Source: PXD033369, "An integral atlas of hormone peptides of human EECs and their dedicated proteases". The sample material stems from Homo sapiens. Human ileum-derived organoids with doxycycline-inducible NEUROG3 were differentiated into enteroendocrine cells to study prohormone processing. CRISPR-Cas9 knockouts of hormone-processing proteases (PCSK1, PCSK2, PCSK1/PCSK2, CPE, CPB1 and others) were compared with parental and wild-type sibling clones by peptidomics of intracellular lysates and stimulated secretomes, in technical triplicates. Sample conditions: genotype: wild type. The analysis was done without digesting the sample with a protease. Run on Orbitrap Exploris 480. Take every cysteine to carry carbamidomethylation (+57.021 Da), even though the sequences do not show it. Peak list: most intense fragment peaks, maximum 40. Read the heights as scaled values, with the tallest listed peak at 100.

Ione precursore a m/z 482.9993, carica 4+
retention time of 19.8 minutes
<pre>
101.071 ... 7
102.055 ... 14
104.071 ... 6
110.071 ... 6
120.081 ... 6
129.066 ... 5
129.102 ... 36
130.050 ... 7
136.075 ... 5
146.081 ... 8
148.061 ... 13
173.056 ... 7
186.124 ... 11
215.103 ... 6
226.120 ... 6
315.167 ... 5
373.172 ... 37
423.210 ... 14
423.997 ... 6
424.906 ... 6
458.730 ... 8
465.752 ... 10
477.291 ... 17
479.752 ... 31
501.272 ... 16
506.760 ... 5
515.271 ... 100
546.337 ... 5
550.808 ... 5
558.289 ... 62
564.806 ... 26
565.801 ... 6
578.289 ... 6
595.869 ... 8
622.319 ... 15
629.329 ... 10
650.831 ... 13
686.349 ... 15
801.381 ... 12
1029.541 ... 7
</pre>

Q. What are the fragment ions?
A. 148.061 (y1 +E), 373.172 (y4 +PGA), 501.272 (y5 +K), 629.329 (y7 +AG), 686.349 (y8 +G), 801.381 (y9 +D), 186.124 (b2 +KG), 315.167 (b3 +E), 423.210 (b8(2+)), 479.752 (b9(2+) +L), 1029.541 (b10 +A), 515.271 (b10(2+)), 564.806 (b11(2+) +V), 622.319 (b12(2+) +D), 650.831 (b13(2+) +G), 130.050 (y1-18), 506.760 (b10-17(2+)), 101.071 (int(GA-28)), 129.066 (int(GA)), 173.056 (int(DG)), 215.103 (int(VD)), 226.120 (int(PGA)), 102.055 (immonium E)

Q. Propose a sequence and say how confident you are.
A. {"KGESRSEALAVDGAGKPGAE": 0.99}